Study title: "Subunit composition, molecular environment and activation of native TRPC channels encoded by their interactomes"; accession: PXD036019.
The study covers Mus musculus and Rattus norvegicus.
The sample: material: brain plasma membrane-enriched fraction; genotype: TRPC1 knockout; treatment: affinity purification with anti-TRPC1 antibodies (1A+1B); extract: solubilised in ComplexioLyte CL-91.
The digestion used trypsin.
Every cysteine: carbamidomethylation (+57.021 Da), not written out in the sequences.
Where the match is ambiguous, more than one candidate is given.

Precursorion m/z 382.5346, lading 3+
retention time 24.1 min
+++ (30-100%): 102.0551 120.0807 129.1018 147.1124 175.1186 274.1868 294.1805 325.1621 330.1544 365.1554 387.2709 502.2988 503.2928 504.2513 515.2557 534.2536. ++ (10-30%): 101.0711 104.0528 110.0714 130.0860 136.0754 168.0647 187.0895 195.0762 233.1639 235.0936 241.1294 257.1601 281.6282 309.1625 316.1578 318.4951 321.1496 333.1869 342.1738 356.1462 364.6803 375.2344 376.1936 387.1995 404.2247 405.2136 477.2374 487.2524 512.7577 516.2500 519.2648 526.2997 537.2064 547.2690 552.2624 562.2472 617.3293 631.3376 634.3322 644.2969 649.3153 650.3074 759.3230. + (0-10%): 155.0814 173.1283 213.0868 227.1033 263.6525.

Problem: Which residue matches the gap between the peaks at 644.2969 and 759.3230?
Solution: Peak-to-peak difference 115.0261; matches aspartate (D), residue mass 115.0269.

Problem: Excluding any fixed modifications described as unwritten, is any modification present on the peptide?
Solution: None to report.

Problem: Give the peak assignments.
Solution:
m/z 101.0711: Q immonium
m/z 102.0551: E immonium
m/z 175.1186: y1
m/z 241.1294: b2-NH3
m/z 257.1601: y2-NH3
m/z 274.1868: y2
m/z 387.1995: b3
m/z 387.2709: y3
m/z 477.2374: b8-H2O^2
m/z 502.2988: y4
m/z 515.2557: b4
m/z 516.2500: b4 M+1
m/z 631.3376: y5
m/z 644.2969: b5
m/z 759.3230: b6

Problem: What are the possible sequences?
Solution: TREQEDIVR
ID confidence: confident, 99%